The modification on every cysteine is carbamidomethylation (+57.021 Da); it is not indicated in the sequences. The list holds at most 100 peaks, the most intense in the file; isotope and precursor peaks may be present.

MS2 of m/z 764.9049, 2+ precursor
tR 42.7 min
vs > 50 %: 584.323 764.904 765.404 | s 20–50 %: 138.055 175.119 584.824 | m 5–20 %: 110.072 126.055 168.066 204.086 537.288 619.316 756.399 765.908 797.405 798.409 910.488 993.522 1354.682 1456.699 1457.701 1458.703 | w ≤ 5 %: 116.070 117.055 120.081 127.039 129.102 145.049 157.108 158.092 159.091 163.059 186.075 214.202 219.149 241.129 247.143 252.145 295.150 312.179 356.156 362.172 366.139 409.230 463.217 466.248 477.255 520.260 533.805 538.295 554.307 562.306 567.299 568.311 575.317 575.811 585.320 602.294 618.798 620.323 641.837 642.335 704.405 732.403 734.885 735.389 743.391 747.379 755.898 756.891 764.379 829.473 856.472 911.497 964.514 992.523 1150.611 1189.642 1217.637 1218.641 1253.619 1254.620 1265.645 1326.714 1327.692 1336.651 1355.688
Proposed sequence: VFDTRLPYPGAHR, firm, 99%
Modified residues: none
Formula: C70H105N21O18
Share of listed intensity explained: 74%
From protein: Platelet-derived growth factor (PDGF) family profile domain-containing protein (DPMN_116218, A0A9D4QTC7)
Protein positions: 133-145
Organism: Dreissena polymorpha
Residues whose order the peaks leave open: V1-F2, P9-A11
Ions assigned: 110.072 -> imm(H) | 120.081 -> imm(F) | 157.108 -> y1-H2O | 158.092 -> y1-NH3 | 175.119 -> y1 | 219.149 -> a2 | 247.143 -> b2 | 295.150 -> y2-NH3 | 312.179 -> y2 | 362.172 -> b3 | 463.217 -> b4 | 520.260 -> y5-NH3 | 533.805 -> y9 2+ | 537.288 -> y5 | 538.295 -> y5 isotope | 575.317 -> y10-H2O 2+ | 575.811 -> y10-NH3 2+ | 584.323 -> y10 2+ | 584.824 -> y10 2+ isotope | 585.320 -> y10 2+ 2nd isotope | 602.294 -> b5-NH3 | 619.316 -> b5 | 620.323 -> b5 isotope | 641.837 -> y11 2+ | 642.335 -> y11 2+ isotope | 704.405 -> a6 | 732.403 -> b6 | 755.898 -> parent-H2O 2+ | 756.399 -> parent-NH3 2+ | 764.904 -> parent 2+ | 765.404 -> parent 2+ isotope | 765.908 -> parent 2+ 2nd isotope | 797.405 -> y7 | 798.409 -> y7 isotope | 829.473 -> b7 | 910.488 -> y8 | 911.497 -> y8 isotope | 992.523 -> b8 | 1150.611 -> y10-NH3 | 1189.642 -> a11 | 1217.637 -> b11 | 1218.641 -> b11 isotope | 1265.645 -> y11-NH3 | 1354.682 -> b12 | 1355.688 -> b12 isotope

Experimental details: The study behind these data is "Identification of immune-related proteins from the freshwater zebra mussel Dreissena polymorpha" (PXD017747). Organism: Dreissena polymorpha. Proteolytic enzyme: trypsin. Spectra from Q Exactive HF.